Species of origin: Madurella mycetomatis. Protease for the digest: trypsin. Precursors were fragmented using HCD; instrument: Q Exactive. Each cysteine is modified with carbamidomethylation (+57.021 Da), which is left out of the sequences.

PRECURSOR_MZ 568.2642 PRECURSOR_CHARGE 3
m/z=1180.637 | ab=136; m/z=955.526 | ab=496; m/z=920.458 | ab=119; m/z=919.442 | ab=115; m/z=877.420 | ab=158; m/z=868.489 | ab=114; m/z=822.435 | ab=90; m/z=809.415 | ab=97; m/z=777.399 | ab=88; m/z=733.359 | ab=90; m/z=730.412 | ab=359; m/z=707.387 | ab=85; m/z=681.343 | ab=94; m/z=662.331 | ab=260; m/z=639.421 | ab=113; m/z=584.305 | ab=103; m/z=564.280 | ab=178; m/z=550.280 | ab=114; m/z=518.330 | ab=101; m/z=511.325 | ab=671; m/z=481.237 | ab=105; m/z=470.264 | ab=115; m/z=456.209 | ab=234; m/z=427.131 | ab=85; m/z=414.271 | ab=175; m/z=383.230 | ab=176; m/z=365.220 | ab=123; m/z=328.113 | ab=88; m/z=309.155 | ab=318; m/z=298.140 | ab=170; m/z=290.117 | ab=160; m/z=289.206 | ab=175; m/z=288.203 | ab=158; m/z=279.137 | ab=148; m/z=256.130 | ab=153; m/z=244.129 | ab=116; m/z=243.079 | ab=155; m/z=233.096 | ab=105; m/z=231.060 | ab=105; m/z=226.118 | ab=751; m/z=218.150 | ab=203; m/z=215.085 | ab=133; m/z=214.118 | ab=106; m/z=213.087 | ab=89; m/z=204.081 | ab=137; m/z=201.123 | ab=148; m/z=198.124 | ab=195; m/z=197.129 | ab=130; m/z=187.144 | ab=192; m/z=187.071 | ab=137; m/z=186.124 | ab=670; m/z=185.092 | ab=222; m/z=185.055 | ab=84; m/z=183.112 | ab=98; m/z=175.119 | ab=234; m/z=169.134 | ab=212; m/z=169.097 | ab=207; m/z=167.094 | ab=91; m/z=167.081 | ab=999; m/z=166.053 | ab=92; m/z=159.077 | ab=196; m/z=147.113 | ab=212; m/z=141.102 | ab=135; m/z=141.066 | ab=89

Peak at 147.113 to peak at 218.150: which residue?
The spacing comes out at 71.037. That corresponds to alanine (A), residue mass 71.037.

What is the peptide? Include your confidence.
EMDDLCANDKPPVAK [confident]

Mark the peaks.
y5 at 511.325, y1 at 147.113, y2 at 218.150, y4 at 414.271, b2-H2O at 243.079, y2-NH3 at 201.123, y9²⁺ at 470.264, y8 at 868.489, y10²⁺ at 550.280, y6 at 639.421, a2 at 233.096

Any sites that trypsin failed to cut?
The peptide contains none.

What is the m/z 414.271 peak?
At m/z 414.271: y4, corresponding to the last 4 residues (PVAK), charge 1+.